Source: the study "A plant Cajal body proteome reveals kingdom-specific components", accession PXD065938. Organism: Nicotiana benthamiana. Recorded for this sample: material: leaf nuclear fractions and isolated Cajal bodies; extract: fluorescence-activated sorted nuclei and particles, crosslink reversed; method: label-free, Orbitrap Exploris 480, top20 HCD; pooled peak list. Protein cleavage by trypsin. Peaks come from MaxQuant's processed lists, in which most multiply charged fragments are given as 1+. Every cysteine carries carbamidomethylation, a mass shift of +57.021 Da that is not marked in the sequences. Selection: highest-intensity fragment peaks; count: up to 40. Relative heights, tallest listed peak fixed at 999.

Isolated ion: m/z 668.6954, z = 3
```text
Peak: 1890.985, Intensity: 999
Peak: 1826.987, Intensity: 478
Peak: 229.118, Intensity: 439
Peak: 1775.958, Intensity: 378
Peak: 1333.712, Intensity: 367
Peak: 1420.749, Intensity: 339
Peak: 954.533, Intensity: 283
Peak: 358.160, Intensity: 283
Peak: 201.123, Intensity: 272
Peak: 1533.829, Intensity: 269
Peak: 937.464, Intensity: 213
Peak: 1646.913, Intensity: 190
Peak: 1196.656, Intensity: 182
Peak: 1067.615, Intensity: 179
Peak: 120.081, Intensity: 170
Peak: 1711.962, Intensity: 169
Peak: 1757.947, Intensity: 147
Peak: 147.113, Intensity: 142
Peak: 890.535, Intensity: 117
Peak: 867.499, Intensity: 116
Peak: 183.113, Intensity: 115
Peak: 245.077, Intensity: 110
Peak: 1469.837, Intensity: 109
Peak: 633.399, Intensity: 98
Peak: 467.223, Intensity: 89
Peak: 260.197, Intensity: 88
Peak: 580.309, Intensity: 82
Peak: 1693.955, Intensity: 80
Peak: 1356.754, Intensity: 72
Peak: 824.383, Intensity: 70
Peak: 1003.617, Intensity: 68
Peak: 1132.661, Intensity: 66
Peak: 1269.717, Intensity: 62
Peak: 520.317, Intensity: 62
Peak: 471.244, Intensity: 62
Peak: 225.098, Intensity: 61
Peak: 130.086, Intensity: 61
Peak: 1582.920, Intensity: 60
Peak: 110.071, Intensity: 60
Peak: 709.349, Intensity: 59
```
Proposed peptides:
#1 IDEILSHEISSFLM[+15.9949]LIK	confident
PTMs: oxidation on M14
Elemental formula: C91H150N20O28S
Precursor mass error: -0.3 ppm
Bonds covered: 14 of 16
Measured neutral mass: 2003.064 Da
Stretches of unproven order: S11-F12, M14-L15
Interpreted peaks:
1890.985,y16
1826.987,y16-CH4SO
229.118,b2
1775.958,y15
1333.712,y11
1420.749,y12
954.533,y8
358.160,b3
201.123,a2
1533.829,y13
937.464,b8
1646.913,y14
1196.656,y10
1067.615,y9
120.081,F immonium
1711.962,y15-CH4SO
1757.947,y15-H2O
147.113,y1
890.535,y8-CH4SO
867.499,y7
245.077,internal DE
1469.837,y13-CH4SO
633.399,y5
467.223,internal LSHE
260.197,y2
1356.754,y12-CH4SO
1003.617,y9-CH4SO
1132.661,y10-CH4SO
1269.717,y11-CH4SO
520.317,y4
471.244,b4
225.098,internal SH
130.086,y1-NH3
1582.920,y14-CH4SO
110.071,H immonium